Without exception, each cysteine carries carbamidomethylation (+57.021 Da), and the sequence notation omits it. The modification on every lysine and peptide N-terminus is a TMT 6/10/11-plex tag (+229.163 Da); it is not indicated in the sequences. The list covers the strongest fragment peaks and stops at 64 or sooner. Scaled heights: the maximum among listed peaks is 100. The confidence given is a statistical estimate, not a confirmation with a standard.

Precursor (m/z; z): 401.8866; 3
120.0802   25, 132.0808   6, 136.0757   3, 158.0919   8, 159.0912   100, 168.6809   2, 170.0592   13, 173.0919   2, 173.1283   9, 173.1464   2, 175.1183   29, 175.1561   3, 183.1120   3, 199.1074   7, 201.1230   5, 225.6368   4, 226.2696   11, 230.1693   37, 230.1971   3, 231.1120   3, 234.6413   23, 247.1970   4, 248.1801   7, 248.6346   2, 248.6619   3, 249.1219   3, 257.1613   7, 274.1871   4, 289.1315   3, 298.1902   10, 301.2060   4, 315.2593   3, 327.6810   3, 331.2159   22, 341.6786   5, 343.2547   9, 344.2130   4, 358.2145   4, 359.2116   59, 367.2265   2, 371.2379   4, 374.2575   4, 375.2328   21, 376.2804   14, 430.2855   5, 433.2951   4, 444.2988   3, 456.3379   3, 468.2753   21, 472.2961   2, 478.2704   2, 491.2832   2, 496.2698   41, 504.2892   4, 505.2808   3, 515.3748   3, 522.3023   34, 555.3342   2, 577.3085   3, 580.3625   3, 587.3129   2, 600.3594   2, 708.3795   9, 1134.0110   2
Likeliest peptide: EHWFTVR
Match confidence: 99%
Mods: only the fixed ones | Chemical formula: C54[13C]4H83N14[15N]O13 | Error: -1.6 ppm | Share of listed intensity explained: 69% | Bond coverage: 6 of 6 | Species: Homo sapiens | Neutral mass: 1202.638 Da
Fragment assignments: 120.08 is F immonium, 158.09 is y1-NH3, 159.09 is W immonium, 173.13 is int TV-CO, 175.12 is y1, 183.11 is int TV-H2O, 201.12 is int TV, 230.17 is tag ion, 231.11 is int FT-H2O, 249.12 is int FT, 257.16 is y2-NH3, 274.19 is y2, 331.22 is a1, 341.68 is b3²⁺, 359.21 is b1, 375.23 is y3, 468.28 is a2, 496.27 is b2, 504.29 is y4-H2O, 505.28 is y4-NH3, 522.30 is y4, 708.38 is y5

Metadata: The sample comes from Homo sapiens. Protease for the digest: trypsin. MS2 spectra: HCD, acquired on Orbitrap Fusion.